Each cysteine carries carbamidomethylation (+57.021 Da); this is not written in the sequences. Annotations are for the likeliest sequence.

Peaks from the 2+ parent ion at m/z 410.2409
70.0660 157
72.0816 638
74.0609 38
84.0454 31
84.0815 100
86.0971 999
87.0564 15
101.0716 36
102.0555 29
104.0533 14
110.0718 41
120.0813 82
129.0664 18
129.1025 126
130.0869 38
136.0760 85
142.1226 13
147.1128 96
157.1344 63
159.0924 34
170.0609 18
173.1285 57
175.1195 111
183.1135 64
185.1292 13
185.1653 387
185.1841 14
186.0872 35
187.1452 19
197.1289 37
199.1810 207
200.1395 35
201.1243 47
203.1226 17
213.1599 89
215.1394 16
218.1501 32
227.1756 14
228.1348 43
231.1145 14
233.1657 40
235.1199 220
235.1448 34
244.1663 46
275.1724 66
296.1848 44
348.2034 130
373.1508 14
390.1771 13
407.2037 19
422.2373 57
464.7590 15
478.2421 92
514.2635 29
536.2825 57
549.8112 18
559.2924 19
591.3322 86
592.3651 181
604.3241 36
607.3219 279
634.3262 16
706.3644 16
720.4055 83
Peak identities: {"immonium V": 72.08, "immonium K-NH3": 84.08, "immonium L/I": 86.10, "immonium N": 87.06, "internal GA-CO": 101.07, "immonium F": 120.08, "internal GA": 129.07, "y1-H2O": 129.10, "y1-NH3": 130.09, "y1": 147.11, "internal LA-CO": 157.13, "internal LA": 185.13, "a2": 185.17, "internal AN": 186.09, "y2-H2O": 200.14, "y2-NH3": 201.12, "b2": 213.16, "y2": 218.15, "y3": 275.17, "internal ANFG": 390.18, "y4": 422.24, "y5": 536.28, "y6": 607.32, "y7": 720.41}
Putative peptide: VLANFGAK (firm)
Mods: none | Elemental formula: C38H62N10O10 | Monoisotopic mass: 818.4650 Da | Error: +2.7 ppm | Explained intensity: 62% | Bond coverage: 7 of 7 | Protein: Sulfite reductase [NADPH] subunit beta (SMACR_07163, A0A8S8ZTY8) | Residues: 914-921 | Precursor neutral mass: 818.467 Da

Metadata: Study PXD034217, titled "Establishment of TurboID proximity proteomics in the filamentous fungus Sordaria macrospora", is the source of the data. The sample was taken from Sordaria macrospora. Sample details: material: mycelium; medium: Sordaria Westergaard's medium with 50 nM biotin and 40 mg/L arginine; time: 4 days growth; treatment: biotin boost 10 µM, 30 min; extract: biotin affinity purification (Strep-Tactin). Protein cleavage by trypsin. Spectra from Q Exactive HF. Fragments with a clear isotope pattern were recalculated as singly charged ions.